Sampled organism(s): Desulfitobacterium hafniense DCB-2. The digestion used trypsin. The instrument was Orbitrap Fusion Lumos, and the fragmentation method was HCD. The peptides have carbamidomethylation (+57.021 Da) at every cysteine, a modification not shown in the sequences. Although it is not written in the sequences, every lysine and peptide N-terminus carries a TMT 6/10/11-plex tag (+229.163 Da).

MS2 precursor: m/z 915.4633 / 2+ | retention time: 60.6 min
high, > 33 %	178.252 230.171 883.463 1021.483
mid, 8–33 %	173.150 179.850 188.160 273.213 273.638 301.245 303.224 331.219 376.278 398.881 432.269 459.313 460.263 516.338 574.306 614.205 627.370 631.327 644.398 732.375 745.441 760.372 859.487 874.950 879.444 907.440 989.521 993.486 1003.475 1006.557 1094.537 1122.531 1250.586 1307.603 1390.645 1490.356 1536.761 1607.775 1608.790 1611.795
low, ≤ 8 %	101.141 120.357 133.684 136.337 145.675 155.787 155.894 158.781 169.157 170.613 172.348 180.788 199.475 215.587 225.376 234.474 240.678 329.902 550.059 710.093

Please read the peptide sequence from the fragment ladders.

The precursor appears at m/z 915.4633 with charge 2+; its neutral mass is 1828.912 Da.

The b ladder begins at 1.007 (a proton) and is read from the N-terminus:
b1 331.219: +330.212 = T with the terminal +229.16
b2 460.263: +129.044 = E
b3 574.306: +114.043 = N
b4 631.327: +57.021 = G
b5 760.372: +129.045 = E
b6 907.440: +147.068 = F
b7 1021.483: +114.043 = N
b8 1122.531: +101.048 = T
b9 1250.586: +128.055 = Q
b10 1307.603: +57.017 = G
What remains between the final b ion and the whole peptide (MH+, less water)? 504.31 = maybe K(+229.16) + M(+15.99); order not shown

Partial sequence: TENGEFNTQG[504.31 Da].

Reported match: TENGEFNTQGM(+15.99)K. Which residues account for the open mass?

M(+15.99)K(+229.16) weighs 504.293, for the gap of 504.31.
Total: 1828.903 Da calculated, 1828.912 Da from the precursor.

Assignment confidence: firm
Fragment matches:
* 376.28 = y1
* 331.22 = b1
* 460.26 = b2
* 574.31 = b3
* 631.33 = b4
* 760.37 = b5
* 907.44 = b6
* 1021.48 = b7
* 1122.53 = b8
* 1250.59 = b9
* 1307.60 = b10
* 459.31 = y2-CH4SO
* 516.34 = y3-CH4SO
* 644.40 = y4-CH4SO
* 745.44 = y5-CH4SO
* 859.49 = y6-CH4SO
* 1006.56 = y7-CH4SO
* 1003.48 = b7-H2O
* 1390.65 = b11-CH4SO
* 303.22 = a1
* 432.27 = a2
* 732.38 = a5
* 879.44 = a6
* 993.49 = a7
* 1094.54 = a8
* 883.46 = precursor-CH4SO(2+)
* 230.17 = tag ion